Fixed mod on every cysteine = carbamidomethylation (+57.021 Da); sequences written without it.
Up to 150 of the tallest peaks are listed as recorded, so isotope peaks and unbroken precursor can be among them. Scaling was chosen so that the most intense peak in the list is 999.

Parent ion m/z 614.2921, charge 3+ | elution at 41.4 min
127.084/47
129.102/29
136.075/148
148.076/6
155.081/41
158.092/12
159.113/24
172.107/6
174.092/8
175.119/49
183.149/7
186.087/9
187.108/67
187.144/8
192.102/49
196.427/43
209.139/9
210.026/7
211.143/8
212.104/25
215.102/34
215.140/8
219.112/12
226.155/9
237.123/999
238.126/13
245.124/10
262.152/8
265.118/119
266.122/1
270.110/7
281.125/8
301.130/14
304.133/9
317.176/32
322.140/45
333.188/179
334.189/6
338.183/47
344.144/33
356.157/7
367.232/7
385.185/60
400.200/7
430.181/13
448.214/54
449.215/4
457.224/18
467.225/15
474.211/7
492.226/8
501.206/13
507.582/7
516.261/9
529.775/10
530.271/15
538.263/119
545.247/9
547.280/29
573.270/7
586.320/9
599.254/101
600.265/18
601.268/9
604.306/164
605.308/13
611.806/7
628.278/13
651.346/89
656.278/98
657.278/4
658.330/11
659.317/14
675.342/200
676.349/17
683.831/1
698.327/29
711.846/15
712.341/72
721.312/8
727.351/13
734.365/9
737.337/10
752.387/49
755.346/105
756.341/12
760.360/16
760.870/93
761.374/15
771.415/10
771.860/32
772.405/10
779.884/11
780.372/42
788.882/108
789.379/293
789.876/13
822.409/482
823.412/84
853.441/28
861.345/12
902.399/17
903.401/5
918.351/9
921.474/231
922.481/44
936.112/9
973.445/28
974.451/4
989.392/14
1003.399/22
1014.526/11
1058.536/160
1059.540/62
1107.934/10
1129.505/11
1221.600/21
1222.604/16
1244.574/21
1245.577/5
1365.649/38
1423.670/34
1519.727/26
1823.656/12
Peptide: TYGPGGSYHVFAGVDASR
Probability: 99%
Competing matches: none found
Elemental formula: C82H117N23O26
Calculated monoisotopic mass: 1839.8540 Da
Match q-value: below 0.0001
Protein match: Cytochrome b5 heme-binding domain-containing protein (SMACR_08173, A0A8S8ZMA2)
Position in protein: 151-168
Observed mass: 1839.854 Da
Residues the ladder does not order: T1-Y2, G6-S7
Explained peaks: imm Y = 136.075; GP internal = 155.081; y1-NH3 = 158.092; y1 = 175.119; GPG internal = 212.104; FA internal = 219.112; a2 = 237.123; a2 isotope = 238.126; y2-NH3 = 245.124; y2 = 262.152; b2 = 265.118; b2 isotope = 266.122; YH internal = 301.130; b3-H2O = 304.133; b3 = 322.140; y3 = 333.188; y3 isotope = 334.189; YHV internal = 400.200; y4 = 448.214; y4 isotope = 449.215; y10 2+ = 529.775; y5 = 547.280; PGGSYH internal = 599.254; y6 = 604.306; y6 isotope = 605.308; y7 = 675.342; y7 isotope = 676.349; y14 2+ = 711.846; y15 2+ = 760.360; y16-H2O 2+ = 779.884; y16-NH3 2+ = 780.372; y16 2+ = 788.882; y8 = 822.409; y8 isotope = 823.412; y9 = 921.474; y9 isotope = 922.481; y10 = 1058.536; y10 isotope = 1059.540; y11 = 1221.600; y11 isotope = 1222.604; y13 = 1365.649; y15 = 1519.727
Looks chimeric with: DVELLLM(ox)HNK, charge 2, m/z 614.32; its peaks: b2 = 215.102; b3 = 344.144; y4 = 545.247; y5 = 658.330; y6 = 771.415

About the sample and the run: The analysed material came from Sordaria macrospora. Digested with trypsin.